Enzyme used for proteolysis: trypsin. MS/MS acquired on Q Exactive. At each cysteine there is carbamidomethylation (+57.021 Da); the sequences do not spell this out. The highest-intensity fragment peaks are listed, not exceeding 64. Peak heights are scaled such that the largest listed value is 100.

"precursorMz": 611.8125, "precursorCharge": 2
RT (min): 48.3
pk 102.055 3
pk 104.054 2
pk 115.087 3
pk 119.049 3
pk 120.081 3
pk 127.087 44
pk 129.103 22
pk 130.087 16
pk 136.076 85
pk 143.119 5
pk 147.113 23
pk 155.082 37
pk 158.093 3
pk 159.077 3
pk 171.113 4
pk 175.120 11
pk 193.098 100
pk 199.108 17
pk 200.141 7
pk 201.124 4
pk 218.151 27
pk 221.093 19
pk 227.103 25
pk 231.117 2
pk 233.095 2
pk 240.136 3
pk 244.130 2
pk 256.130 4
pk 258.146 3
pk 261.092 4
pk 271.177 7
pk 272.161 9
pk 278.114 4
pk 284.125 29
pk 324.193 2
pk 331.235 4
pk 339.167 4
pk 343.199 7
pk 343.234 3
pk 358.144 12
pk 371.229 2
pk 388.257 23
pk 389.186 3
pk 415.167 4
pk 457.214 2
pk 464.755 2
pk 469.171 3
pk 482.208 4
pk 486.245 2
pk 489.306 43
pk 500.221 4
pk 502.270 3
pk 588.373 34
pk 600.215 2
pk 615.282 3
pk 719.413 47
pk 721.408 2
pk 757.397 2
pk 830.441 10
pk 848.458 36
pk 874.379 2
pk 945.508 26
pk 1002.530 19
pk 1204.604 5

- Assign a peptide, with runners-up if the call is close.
  GYGPEMVTGLAK
Chance of being right: 99%

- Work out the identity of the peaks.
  {"E immonium": 102.06, "M immonium": 104.05, "GP-CO internal": 127.09, "y1-H2O": 129.10, "y1-NH3": 130.09, "Y immonium": 136.08, "GL-CO internal": 143.12, "y1": 147.11, "GP internal": 155.08, "TG internal": 159.08, "GL internal": 171.11, "a2": 193.10, "PE-CO internal": 199.11, "y2-H2O": 200.14, "y2-NH3": 201.12, "y2": 218.15, "b2": 221.09, "PE internal": 227.10, "MV internal": 231.12, "EM-CO internal": 233.10, "VTG-H2O internal": 240.14, "VTG internal": 258.15, "EM internal": 261.09, "TGL internal": 272.16, "b3": 278.11, "GPE internal": 284.13, "y3": 331.24, "TGLA internal": 343.20, "PEM internal": 358.14, "y4-NH3": 371.23, "y4": 388.26, "MVTG internal": 389.19, "GPEM internal": 415.17, "PEMV internal": 457.21, "y5": 489.31, "y6": 588.37, "PEMVTG internal": 615.28, "y7": 719.41, "y8-H2O": 830.44, "y8": 848.46, "b9-H2O": 874.38, "y9": 945.51, "y10": 1002.53}